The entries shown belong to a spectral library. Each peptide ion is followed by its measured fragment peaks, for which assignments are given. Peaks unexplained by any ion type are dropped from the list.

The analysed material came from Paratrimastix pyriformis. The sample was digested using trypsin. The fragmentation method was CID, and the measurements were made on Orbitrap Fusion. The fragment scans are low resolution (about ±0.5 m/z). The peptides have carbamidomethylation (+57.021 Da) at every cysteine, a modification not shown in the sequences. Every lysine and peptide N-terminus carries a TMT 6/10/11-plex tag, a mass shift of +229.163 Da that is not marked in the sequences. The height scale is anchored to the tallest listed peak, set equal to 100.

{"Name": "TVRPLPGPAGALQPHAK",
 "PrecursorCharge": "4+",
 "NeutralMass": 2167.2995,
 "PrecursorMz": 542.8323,
 "peak_list": [[292.93, 24, "y3(2+)"], [341.46, 45, "y4(2+)"], [376.34, 20, "y1"], [377.36, 3, "y1 iso1"], [398.90, 4, "b5(2+)"], [447.37, 59, "y2"], [448.32, 12, "y2 iso1"], [559.88, 11, "b9(2+)"], [584.33, 14, "y3"], [585.47, 5, "y3 iso1"], [588.68, 25, "b10(2+)"], [609.85, 7, "y10(2+)"], [624.12, 100, "b11(2+)"], [666.48, 11, "b4-17"], [671.47, 23, "b12-18(2+)"], [680.47, 59, "b12(2+)"], [681.55, 71, "y4"], [687.17, 12, "y12(2+)"]]}
Match confidence: 99%